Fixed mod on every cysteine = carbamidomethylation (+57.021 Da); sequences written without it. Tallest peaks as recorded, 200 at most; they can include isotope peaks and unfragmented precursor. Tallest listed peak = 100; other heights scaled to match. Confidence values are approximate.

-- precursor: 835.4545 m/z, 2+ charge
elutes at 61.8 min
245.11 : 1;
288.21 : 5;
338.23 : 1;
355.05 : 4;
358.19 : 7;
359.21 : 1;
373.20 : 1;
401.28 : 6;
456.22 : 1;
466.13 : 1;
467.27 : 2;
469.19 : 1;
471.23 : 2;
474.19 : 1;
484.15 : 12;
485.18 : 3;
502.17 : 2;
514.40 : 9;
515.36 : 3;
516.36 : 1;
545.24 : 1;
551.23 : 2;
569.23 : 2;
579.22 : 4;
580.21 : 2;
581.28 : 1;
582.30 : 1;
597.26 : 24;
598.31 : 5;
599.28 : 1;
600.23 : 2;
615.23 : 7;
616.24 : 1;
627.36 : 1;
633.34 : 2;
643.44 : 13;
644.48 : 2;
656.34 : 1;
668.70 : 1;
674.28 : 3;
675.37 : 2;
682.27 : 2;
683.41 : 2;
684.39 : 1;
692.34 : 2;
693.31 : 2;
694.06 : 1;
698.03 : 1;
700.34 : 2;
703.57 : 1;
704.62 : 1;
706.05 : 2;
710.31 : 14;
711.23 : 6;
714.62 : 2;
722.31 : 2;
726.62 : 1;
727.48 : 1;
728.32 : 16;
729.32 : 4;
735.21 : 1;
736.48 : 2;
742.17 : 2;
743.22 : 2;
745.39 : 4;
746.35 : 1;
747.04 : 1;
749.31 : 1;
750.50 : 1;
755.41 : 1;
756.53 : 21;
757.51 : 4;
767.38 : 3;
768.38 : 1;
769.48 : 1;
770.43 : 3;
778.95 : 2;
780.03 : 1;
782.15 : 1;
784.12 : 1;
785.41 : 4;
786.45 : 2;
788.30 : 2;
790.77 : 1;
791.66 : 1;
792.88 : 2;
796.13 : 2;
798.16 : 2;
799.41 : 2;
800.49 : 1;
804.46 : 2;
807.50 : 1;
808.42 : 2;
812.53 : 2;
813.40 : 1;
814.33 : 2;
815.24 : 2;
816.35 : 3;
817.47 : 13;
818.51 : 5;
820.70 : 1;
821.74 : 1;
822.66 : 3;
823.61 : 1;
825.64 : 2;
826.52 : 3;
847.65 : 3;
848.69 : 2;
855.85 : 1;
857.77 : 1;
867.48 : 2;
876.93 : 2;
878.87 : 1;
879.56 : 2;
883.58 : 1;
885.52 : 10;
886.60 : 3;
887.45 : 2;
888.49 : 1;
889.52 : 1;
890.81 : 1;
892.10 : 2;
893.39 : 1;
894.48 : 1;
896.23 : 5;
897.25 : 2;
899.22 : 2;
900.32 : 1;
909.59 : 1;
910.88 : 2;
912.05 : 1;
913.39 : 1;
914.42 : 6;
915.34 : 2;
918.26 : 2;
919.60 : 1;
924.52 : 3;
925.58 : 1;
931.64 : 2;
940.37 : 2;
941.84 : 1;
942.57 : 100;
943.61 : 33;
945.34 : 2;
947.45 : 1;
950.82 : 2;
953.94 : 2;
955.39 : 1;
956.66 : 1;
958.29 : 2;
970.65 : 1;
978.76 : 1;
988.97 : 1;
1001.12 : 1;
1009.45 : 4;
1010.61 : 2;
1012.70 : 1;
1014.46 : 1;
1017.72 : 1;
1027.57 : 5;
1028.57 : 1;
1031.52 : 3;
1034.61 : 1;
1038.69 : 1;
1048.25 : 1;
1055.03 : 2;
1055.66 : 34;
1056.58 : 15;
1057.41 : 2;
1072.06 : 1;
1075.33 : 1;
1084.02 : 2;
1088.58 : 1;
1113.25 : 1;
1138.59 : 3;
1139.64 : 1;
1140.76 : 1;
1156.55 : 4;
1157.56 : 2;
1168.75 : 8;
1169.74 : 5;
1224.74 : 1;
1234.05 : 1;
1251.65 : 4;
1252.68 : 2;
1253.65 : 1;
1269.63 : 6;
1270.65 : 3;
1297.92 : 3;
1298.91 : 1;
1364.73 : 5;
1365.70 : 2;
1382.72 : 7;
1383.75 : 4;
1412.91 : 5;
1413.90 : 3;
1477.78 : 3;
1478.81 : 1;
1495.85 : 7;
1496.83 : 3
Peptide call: EQDELIGELELLIR (0.99)
Modified residues: none
Molecular formula: C73H124N18O26
Mass error: +0.6 ppm
Backbone bonds with an ion: 12 of 13
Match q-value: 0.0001
Observed mass: 1668.894 Da
Order taken from the database: E1-Q2
Annotation: 942.57: y8 | 1055.66: y9 | 943.61: y8 M+1 | 597.26: b5-H2O | 756.53: y6 | 728.32: b6 | 1056.58: y9 M+1 | 710.31: b6-H2O | 643.44: y5 | 484.15: b4-H2O | 885.52: y7 | 514.40: y4 | 1168.75: y10 | 1382.72: b12 | 1495.85: b13 | 615.23: b5 | 1269.63: b11 | 401.28: y3 | 914.42: b8 | 1027.57: b9 | 1412.91: y12 | 288.21: y2 | 1364.73: b12-H2O | 1169.74: y10 M+1 | 1156.55: b10 | 757.51: y6 M+1 | 785.41: b7 | 1009.45: b9-H2O | 729.32: b6 M+1 | 1383.75: b12 M+1 | 1251.65: b11-H2O | 355.05: b3-H2O | 1496.83: b13 M+1 | 886.60: y7 M+1 | 1477.78: b13-H2O | 767.38: b7-H2O | 1270.65: b11 M+1 | 1297.92: y11 | 826.52: precursor-H2O²⁺ | 924.52: y8-H2O | 1138.59: b10-H2O | 1413.90: y12 M+1 | 515.36: y4 M+1 | 644.48: y5 M+1 | 1157.56: b10 M+1 | 700.34: a6 | 915.34: b8 M+1 | 786.45: b7 M+1 | 1010.61: b9-H2O M+1 | 1139.64: b10-H2O M+1 | 1298.91: y11 M+1 | 1028.57: b9 M+1 | 616.24: b5 M+1

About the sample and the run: The sample under study is from Chlamydomonas reinhardtii. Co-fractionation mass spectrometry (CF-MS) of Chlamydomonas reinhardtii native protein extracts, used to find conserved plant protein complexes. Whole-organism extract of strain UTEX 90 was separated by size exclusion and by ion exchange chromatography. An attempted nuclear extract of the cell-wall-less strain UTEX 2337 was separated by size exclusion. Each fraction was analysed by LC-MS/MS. The sample: run type: fraction series; material: whole cells; fraction: 50. For digestion, trypsin was used. Fragmentation | CID. Fragments were measured at unit resolution, so match them within 0.5 m/z.